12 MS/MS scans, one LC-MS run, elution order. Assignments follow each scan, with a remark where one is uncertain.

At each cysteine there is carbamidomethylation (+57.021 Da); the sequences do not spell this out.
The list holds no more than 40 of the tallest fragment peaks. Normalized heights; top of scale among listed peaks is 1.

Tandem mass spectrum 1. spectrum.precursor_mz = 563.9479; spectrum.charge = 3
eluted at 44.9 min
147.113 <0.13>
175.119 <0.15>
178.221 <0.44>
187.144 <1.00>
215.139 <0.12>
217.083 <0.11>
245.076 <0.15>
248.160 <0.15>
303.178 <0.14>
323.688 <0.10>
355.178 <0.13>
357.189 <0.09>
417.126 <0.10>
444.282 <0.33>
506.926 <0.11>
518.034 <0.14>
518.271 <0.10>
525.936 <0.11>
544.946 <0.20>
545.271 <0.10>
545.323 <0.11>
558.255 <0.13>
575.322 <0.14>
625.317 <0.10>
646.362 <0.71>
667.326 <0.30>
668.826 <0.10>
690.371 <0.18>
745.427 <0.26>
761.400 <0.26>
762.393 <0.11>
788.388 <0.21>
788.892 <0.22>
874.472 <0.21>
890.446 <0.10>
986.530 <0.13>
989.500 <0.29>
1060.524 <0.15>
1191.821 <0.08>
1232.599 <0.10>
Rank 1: GGK[GG]AEDKEWMPVTK
Chance of being right: 98%
Error: +1.6 ppm
Share of listed intensity explained: 28%
Bonds covered: 8 of 13
Ions assigned: y1 at 147.11 | y2 at 248.16 | y4 at 444.28 | y5 at 575.32 | y6 at 761.40 | y7 at 890.45 | y11 2+ at 667.33 | y12 2+ at 788.39 | y12 3+ at 525.94 | b3 at 357.19 | b9 2+ at 558.26 | y12 2+ 13C at 788.89

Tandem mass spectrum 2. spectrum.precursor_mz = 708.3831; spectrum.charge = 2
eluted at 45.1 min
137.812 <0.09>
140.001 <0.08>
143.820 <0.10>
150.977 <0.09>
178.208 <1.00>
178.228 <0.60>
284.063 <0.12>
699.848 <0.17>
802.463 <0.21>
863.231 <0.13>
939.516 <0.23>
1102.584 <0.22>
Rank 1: AK[GG]YHGNVMLLR
Chance of being right: 90%
Error: +0.9 ppm
Share of listed intensity explained: 22%
Bonds covered: 3 of 10
Ions assigned: y7 at 802.46 | y8 at 939.52 | y9 at 1102.58

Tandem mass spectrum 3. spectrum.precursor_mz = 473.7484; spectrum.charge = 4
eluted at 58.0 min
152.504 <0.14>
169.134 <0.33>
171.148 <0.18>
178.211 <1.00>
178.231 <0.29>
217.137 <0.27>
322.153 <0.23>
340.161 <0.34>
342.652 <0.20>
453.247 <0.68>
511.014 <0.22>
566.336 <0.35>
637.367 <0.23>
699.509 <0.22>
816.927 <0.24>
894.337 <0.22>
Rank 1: TTHLIAK[GG]EEMIHNLQ
Chance of being right: 90%
Error: +1.2 ppm
Share of listed intensity explained: 40%
Bonds covered: 5 of 14
Ions assigned: b3 at 340.16 | b4 at 453.25 | b5 at 566.34 | b6 at 637.37 | b13 2+ at 816.93 | b3-H2O at 322.15

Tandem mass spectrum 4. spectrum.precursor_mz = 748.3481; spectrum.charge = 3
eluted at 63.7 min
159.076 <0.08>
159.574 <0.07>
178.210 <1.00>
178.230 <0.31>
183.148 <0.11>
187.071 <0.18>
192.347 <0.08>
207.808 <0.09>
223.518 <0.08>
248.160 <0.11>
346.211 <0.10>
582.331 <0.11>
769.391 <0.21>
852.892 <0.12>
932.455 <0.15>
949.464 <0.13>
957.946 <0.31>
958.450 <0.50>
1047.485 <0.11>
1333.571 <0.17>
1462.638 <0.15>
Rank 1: AAGEPIK[GG]EGDNDYFTCITK
Chance of being right: 90%
Error: +0.6 ppm
Share of listed intensity explained: 43%
Bonds covered: 7 of 18
Ions assigned: y2 at 248.16 | y6 at 769.39 | y7 at 932.46 | y8 at 1047.49 | y11 at 1333.57 | y13 2+ at 852.89 | y15 2+ at 957.95 | b9-H2O at 949.46 | y15 2+ 13C at 958.45

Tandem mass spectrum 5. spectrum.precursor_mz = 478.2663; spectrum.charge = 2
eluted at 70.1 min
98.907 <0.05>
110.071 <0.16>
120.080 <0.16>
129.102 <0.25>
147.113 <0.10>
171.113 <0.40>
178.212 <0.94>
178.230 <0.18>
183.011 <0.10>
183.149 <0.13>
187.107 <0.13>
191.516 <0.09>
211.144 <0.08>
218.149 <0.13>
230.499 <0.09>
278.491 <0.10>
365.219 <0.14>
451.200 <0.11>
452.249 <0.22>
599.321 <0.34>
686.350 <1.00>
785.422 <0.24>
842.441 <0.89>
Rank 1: LGVSFSFAK
Chance of being right: 99%
Error: +0.6 ppm
Share of listed intensity explained: 66%
Bonds covered: 8 of 8
Ions assigned: y1 at 147.11 | y2 at 218.15 | y3 at 365.22 | y4 at 452.25 | y5 at 599.32 | y6 at 686.35 | y7 at 785.42 | y8 at 842.44 | b2 at 171.11 | y1-H2O at 129.10 | internal-VS at 187.11 | F immonium at 120.08

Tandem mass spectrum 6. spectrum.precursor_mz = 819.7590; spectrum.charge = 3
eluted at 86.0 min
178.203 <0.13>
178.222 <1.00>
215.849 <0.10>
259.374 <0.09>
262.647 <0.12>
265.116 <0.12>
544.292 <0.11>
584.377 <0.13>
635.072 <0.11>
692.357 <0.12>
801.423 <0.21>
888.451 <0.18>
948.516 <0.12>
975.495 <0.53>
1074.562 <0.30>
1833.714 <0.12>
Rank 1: EYIDHLK[GG]AWLVSSGCPLQVK
Chance of being right: 90%
Error: +1.2 ppm
Share of listed intensity explained: 41%
Bonds covered: 4 of 19
Ions assigned: y5 at 584.38 | y7 at 801.42 | y9 at 975.50 | y10 at 1074.56 | b10 2+ at 692.36 | a2 at 265.12

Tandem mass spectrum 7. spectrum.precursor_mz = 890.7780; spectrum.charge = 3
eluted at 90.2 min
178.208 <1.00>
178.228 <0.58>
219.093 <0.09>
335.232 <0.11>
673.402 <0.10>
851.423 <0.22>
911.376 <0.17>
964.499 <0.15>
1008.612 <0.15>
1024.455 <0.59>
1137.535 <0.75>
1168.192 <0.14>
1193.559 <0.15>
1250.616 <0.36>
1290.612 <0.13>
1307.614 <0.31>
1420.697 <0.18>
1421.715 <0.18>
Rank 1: AYNHYFDLIIINDNLDK[GG]AFEK
Chance of being right: 90%
Error: -0.1 ppm
Share of listed intensity explained: 56%
Bonds covered: 8 of 20
Ions assigned: y6 at 851.42 | y7 at 964.50 | y9 at 1193.56 | y10 at 1307.61 | y11 at 1420.70 | b7 at 911.38 | b8 at 1024.46 | b9 at 1137.54 | b10 at 1250.62 | y10-NH3 at 1290.61

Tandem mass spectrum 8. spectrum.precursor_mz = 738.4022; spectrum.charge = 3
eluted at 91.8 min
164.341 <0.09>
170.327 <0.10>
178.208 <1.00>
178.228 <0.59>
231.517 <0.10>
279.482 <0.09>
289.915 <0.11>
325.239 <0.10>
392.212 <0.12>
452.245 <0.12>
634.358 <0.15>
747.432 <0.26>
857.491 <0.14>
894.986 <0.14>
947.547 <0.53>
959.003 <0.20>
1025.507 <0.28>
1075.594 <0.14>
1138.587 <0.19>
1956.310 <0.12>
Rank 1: [Acetyl]-AALTAEHFAALQSLLK[GG]ASSK
Chance of being right: 90%
Error: -0.2 ppm
Share of listed intensity explained: 39%
Bonds covered: 6 of 19
Ions assigned: y4 at 392.21 | y5 at 634.36 | y6 at 747.43 | y8 at 947.55 | y9 at 1075.59 | b10 at 1025.51 | b11 at 1138.59 | b5-H2O at 452.25

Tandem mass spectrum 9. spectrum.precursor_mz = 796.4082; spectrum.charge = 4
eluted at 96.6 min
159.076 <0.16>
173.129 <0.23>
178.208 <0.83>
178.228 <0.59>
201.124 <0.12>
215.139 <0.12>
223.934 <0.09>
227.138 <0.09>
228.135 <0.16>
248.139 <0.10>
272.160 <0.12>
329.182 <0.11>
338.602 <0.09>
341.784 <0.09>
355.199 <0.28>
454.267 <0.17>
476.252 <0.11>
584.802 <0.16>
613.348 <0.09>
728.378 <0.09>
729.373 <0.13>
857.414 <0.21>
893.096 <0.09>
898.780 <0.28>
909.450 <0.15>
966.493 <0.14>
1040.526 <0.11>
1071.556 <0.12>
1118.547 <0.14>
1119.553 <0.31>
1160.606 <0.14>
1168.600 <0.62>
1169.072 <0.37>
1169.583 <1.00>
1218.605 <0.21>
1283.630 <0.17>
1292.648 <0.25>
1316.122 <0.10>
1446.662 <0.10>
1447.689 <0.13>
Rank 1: SALTVQFVTGTFIEK[GG]YDPTIEDFYRK
Chance of being right: 99%
Error: +2.0 ppm
Share of listed intensity explained: 48%
Bonds covered: 11 of 25
Ions assigned: y4 at 613.35 | y5 at 728.38 | y6 at 857.41 | y8 at 1071.56 | y9 at 1168.60 | y9 2+ at 584.80 | y10 at 1283.63 | y17 2+ at 1118.55 | y18 2+ at 1169.07 | y19 2+ at 1218.61 | b2 at 159.08 | b3 at 272.16 | b4-H2O at 355.20 | b5-H2O at 454.27 | internal-TVQ at 329.18 | internal-TVQF at 476.25 | y18 2+ 13C at 1169.58

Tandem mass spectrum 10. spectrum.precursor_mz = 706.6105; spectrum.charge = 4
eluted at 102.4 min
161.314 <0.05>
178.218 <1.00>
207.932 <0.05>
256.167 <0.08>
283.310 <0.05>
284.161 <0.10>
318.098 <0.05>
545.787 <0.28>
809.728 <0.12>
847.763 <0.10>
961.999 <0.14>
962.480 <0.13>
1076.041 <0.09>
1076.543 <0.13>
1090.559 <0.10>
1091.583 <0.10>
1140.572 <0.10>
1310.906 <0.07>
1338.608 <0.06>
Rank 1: [Acetyl]-AGILFEDIFDVKDIDPEGKK[GG]FDR
Chance of being right: 45%
Also possible: [Acetyl]-AGILFEDIFDVKDIDPEGK[GG]KFDR (prob. 45%)
These differ only in where the modification sits.
Ions assigned (top candidate): y8 at 1090.56 | y8 2+ at 545.79 | y15 2+ at 962.00 | y17 2+ at 1076.04 | y18 2+ at 1140.57 | y19 3+ at 809.73 | b3 at 284.16 | a3 at 256.17 | y17 2+ 13C at 1076.54

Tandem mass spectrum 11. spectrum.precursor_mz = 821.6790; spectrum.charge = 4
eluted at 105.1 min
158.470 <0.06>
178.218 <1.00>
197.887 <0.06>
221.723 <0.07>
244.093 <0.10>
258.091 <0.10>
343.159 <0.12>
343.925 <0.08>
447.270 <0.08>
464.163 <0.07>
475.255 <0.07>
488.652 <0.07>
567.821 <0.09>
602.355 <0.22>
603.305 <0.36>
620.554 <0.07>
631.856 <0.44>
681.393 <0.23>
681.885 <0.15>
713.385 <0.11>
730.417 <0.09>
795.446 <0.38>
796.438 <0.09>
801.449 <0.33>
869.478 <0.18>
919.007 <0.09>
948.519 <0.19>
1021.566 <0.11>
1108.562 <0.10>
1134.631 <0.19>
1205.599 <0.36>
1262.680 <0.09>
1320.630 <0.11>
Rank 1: K[GG]LWHQLTLQVLDFVQDPCFAQGDGLIK
Chance of being right: 90%
Error: +0.3 ppm
Share of listed intensity explained: 63%
Bonds covered: 12 of 26
Ions assigned: y6 at 602.36 | y7 at 730.42 | y8 at 801.45 | y9 at 948.52 | y10 at 1108.56 | y11 at 1205.60 | y11 2+ at 603.31 | y12 at 1320.63 | b7 at 1021.57 | b8 at 1134.63 | b8 2+ at 567.82 | b9 at 1262.68 | b9 2+ at 631.86 | b10 2+ at 681.39 | b12 2+ at 795.45 | y7-NH3 at 713.39 | internal-QD at 244.09 | internal-PC at 258.09 | internal-VLDF at 475.26

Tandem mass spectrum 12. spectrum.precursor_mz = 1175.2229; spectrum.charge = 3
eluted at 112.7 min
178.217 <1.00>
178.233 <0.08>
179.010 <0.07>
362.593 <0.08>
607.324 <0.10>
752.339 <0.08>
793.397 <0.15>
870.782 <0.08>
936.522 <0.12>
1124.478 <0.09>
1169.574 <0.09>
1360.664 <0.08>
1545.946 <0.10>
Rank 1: DLQHIWPFMYGDYIAYDCWLGK[GG]VYDLK
Chance of being right: 55%
Ions assigned: y7 at 936.52 | b5 at 607.32 | b6 at 793.40 | b12 2+ at 752.34

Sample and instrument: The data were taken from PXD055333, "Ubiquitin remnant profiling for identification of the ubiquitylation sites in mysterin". The material is from Homo sapiens. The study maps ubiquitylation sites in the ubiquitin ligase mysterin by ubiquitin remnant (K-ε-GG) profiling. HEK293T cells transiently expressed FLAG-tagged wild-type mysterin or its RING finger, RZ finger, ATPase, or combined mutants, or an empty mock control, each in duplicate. Protein cleavage by trypsin. Acquired on Orbitrap Fusion Lumos with HCD.